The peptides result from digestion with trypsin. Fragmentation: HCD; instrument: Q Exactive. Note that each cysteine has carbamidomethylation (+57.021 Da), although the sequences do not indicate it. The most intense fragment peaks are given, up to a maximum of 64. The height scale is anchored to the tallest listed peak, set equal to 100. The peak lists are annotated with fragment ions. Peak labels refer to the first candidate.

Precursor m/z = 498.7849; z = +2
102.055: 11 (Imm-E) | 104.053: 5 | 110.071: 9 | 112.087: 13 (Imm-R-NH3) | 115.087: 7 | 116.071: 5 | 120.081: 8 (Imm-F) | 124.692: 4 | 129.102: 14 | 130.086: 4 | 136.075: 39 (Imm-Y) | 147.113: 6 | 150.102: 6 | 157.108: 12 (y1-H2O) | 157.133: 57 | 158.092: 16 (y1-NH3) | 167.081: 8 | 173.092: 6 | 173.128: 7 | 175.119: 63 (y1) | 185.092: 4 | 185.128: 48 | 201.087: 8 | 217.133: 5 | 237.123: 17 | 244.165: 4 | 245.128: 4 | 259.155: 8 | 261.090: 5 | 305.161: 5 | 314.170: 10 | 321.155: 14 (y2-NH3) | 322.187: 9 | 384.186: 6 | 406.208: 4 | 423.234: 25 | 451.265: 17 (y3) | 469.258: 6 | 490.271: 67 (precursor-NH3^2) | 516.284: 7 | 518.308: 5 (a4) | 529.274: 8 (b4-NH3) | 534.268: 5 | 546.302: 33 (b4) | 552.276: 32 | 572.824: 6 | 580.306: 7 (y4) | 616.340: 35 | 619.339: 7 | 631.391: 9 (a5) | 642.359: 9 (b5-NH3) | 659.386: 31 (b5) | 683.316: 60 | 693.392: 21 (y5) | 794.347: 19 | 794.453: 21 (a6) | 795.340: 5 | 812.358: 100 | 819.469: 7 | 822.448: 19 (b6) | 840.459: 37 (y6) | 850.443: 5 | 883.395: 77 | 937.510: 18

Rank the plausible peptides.
RFIELYR
Reliability: firm, 99%
Probably co-isolated: LAEMETFR (2+, m/z 498.74): b2 185.128, b3 314.170, y2 322.187, y3 423.234, y4 552.276, y5 683.316, y6 812.358, y7 883.395